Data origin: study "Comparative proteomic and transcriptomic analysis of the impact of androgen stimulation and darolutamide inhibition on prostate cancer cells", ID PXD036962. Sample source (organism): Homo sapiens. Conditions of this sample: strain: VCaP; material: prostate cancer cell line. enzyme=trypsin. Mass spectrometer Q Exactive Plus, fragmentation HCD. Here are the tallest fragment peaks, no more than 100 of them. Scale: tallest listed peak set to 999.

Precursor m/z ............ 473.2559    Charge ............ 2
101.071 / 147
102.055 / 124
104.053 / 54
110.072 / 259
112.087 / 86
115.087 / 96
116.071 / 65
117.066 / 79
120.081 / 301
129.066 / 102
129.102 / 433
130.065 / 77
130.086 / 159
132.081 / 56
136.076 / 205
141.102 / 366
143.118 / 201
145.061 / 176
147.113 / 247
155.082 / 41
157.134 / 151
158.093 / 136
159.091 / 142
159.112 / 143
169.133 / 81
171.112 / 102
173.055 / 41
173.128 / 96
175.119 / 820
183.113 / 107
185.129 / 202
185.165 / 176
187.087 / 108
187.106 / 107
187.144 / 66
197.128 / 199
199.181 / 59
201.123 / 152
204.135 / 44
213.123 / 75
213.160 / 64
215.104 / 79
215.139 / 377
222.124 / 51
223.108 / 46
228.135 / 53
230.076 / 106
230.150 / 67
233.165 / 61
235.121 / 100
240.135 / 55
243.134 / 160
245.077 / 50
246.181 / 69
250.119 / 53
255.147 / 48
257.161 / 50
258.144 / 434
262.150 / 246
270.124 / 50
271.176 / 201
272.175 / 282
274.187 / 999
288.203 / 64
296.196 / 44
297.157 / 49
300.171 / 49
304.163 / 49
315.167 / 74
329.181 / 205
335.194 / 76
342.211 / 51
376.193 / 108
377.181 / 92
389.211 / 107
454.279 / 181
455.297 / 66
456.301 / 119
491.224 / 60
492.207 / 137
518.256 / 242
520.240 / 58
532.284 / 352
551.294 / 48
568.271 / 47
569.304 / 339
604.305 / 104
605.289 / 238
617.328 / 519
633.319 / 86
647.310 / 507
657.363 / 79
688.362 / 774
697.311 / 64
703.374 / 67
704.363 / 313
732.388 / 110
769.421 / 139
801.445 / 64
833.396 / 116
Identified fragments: 175.12 = y1 +R, 274.19 = y2 +V, 389.21 = y3 +D, 518.26 = y4 +E, 617.33 = y5 +V, 688.36 = y6 +A, 801.45 = y7 +L, 145.06 = b2 +SG, 258.14 = b3 +L, 329.18 = b4 +A, 158.09 = y1-NH3, 257.16 = y2-NH3, 240.14 = b3-H2O, 117.07 = a2, 230.15 = a3, 102.06 = Imm-E, 112.09 = Imm-R-NH3
Candidate peptides:
- SGLAVEDVR, probability 99%
Molecular formula: C39H68N12O15
Residues the ladder does not order: S1-G2